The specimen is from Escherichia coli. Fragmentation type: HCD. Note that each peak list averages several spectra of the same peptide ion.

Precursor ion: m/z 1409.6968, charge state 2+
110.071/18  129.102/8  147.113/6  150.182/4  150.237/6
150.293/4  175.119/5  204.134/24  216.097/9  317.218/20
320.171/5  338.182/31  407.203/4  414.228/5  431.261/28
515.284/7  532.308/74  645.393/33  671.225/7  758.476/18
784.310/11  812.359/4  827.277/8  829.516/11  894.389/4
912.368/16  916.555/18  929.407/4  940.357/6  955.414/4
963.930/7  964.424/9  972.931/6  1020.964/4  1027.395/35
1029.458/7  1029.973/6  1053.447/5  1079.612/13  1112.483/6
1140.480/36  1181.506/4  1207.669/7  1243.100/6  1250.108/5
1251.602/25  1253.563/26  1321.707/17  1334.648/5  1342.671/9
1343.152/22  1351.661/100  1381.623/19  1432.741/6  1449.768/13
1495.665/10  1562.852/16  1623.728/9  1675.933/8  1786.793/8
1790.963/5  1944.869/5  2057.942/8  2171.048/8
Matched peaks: y1 = 147.113; y2 = 204.134; y3 = 317.218; y4 = 431.261; y5 = 532.308; y6 = 645.393; y7 = 758.476; y8 = 829.516; y10 = 1079.612; y11 = 1207.669; y12 = 1321.707; y13 = 1449.768; y14 = 1562.852; y15 = 1675.933; y16 = 1790.963; b3 = 338.182; b21^2+ = 1251.602; y1-H2O = 129.102; y5-NH3 = 515.284; y13-NH3 = 1432.741; b3-H2O = 320.171; int(TN) = 216.097; imm(H) = 110.071
Top candidate: TVHC[+57.0215]C[+57.0215]ELQDILQNQYSALITNIGK
Assignment confidence: 99%
Mods: carbamidomethylation on C4 and carbamidomethylation on C5
Elemental formula: C120H196N34O40S2
Theoretical neutral mass: 2817.3789 Da
Explained intensity: 46%
Backbone bonds with an ion: 16 of 23
From protein: Hydrogenase-2 large chain (hybC, P0ACE0)
Position in protein: 429-452
Taxon: Escherichia coli
Order taken from the database: T1-H3, C4-Q8, Y15-S16